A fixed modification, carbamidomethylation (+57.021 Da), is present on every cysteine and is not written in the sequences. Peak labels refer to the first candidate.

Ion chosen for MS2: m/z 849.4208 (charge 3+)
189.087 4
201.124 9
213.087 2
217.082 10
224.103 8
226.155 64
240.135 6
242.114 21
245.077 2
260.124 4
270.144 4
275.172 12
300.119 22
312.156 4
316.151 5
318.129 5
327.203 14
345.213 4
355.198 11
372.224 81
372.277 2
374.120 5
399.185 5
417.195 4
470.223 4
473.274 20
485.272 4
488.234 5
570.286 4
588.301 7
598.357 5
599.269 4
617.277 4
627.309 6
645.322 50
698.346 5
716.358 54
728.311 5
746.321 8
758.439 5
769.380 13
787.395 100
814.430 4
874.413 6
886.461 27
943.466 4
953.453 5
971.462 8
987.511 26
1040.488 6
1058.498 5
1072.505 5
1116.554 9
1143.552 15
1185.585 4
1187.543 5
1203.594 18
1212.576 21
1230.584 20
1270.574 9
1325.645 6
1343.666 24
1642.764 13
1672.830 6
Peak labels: y2+ +KQ = 275.172, y3+ +P = 372.224, y4+ +T = 473.274, y5+ +D = 588.301, y6+ +G = 645.322, y7+ +A = 716.358, y8+ +A = 787.395, y9+ +V = 886.461, y10+ +T = 987.511, y11+ +E = 1116.554, y12+ +S = 1203.594, y17+ = 1672.830, b3+ +ATS = 260.124, b5+ +ID = 488.234, b6+ +E = 617.277, b7+ +E = 746.321, b8+ +K = 874.413, b9+ +P = 971.462, b10+ +T = 1072.505, b11+ +A = 1143.552, b12+ +S = 1230.584, b13+ +I = 1343.666, y5-H2O+ = 570.286, y6-H2O+ = 627.309, y7-H2O+ = 698.346, y8-H2O+ = 769.380, y12-H2O+ = 1185.585, b3-H2O+ = 242.114, b4-H2O+ = 355.198, b5-H2O+ = 470.223, b6-H2O+ = 599.269, b7-H2O+ = 728.311, b9-H2O+ = 953.453, b12-H2O+ = 1212.576, b13-H2O+ = 1325.645, b16-H2O+ = 1642.764, internal TS = 189.087, internal SI = 201.124, internal SE = 217.082, internal KP = 226.155, internal DE = 245.077, internal PTA = 270.144, internal SET-H2O = 300.119, internal SID = 316.151, internal SET = 318.129, internal KPT = 327.203, internal DEE = 374.120, internal TSID = 417.195
Candidate: ATSIDEEKPTASISETVAAGDTPKQ
Match probability: 99%
Other candidates: -
Modified residues: none; Chemical formula: C106H176N28O44; Calculated mass: 2545.2395 Da; Error: +0.4 ppm; From protein: Uncharacterized protein (BJF96_g2424, A0AA44WNW9); Residues: 323-347; Taxon: Verticillium dahliae; Observed mass: 2545.241 Da

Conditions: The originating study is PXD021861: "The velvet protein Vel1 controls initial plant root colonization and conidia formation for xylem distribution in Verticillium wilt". Organism: Verticillium dahliae JR2. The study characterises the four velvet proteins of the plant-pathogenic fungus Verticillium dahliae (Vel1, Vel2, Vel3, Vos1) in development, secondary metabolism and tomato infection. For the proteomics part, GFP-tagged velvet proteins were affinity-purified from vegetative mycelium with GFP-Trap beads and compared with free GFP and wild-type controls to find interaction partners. Conditions of this sample: strain: JR2; material: mycelium; medium: potato dextrose medium; time: 72 h growth; extract: GFP-Trap affinity pull-down. The protein sample was treated with trypsin for digestion. The experiment used Q Exactive HF as its mass spectrometer. Processing: isotope clusters collapsed and converted to charge 1; other peaks left as measured.